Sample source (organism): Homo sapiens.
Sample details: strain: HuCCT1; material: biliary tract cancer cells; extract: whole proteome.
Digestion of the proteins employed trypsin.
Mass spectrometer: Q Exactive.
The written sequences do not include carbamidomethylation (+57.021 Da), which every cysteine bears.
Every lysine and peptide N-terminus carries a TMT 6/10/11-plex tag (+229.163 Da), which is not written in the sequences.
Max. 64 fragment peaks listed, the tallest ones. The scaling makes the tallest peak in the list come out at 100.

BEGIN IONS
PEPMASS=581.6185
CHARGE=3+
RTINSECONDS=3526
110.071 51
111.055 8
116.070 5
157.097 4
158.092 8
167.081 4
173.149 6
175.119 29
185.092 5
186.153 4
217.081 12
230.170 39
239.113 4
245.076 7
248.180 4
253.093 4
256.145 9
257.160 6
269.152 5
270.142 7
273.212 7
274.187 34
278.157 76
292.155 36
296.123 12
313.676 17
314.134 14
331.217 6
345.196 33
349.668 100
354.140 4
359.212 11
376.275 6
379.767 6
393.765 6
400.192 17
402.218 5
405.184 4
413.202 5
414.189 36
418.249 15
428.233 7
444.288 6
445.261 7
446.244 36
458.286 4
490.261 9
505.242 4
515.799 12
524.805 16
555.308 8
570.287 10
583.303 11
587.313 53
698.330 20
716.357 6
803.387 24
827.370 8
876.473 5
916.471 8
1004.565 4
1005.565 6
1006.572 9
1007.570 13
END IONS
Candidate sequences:
* DTHDQ(+0.98)LSEPSEVR, 99%
Chemical formula: C69[13C]4H116N19[15N]O29
Intensity explained: 70%
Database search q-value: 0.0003
From protein: Plectin (PLEC, Q15149)
Species: Homo sapiens
Precursor neutral mass: 1741.834 Da
Fragment matches: b4 2+ = 349.668, y5 = 587.313, imm. H = 110.071, intact tag = 230.170, b2 = 446.244, b3 2+ = 292.155, b5 2+ = 414.189, y2 = 274.187, b1 = 345.196, y1 = 175.119, y7 = 803.387, b4 = 698.330, a2 = 418.249, int. SEP = 314.134, int. SEP-H2O = 296.123, int. SE = 217.081, b3 = 583.303, y5-NH3 = 570.287, y4 = 490.261, a3 = 555.308, y1-NH3 = 158.092, b5 = 827.370, y8 = 916.471, b2-H2O = 428.233, int. DQ(+0.98) = 245.076, y2-NH3 = 257.160, y6 = 716.357, int. PSEV = 413.202, int. PS = 185.092, int. PS-H2O = 167.081, b5-H2O 2+ = 405.184, int. HD = 253.093, b7-H2O 2+ = 505.242, int. THD = 354.140, int. PS-CO = 157.097, int. TH = 239.113